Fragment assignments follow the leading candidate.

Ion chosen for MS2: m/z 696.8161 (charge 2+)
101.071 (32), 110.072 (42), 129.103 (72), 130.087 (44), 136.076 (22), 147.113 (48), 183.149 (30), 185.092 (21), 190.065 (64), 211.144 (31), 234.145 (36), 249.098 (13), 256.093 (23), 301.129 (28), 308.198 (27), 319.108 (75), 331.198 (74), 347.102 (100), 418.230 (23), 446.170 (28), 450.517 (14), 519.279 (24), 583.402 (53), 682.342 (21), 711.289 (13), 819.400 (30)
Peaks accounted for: y1 (147.113), y2 (234.145), y3 (331.198), y4 (418.230), y5 (519.279), y6 (682.342), y7 (819.400), b2 (347.102), b3 (446.170), b5 (711.289), y1-H2O (129.103), y1-NH3 (130.087), a1 (190.065), a2 (319.108), internal-SP (185.092), internal-HY (301.129), imm. Q (101.071), imm. H (110.072), imm. Y (136.076)
Candidate sequences:
1. (+57.02)-C(+57.02)EVQHYTSPSK (moderate)
2. C(+57.02)E(+57.02)VQHYTSPSK (very low)
Localization is not certain.

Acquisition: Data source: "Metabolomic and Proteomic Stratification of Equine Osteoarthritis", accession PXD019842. Sample organism: Equus caballus. Conditions of this sample: material: synovial fluid; extract: native (no depletion). The proteins underwent trypsin digestion. Spectrometer: Q Exactive.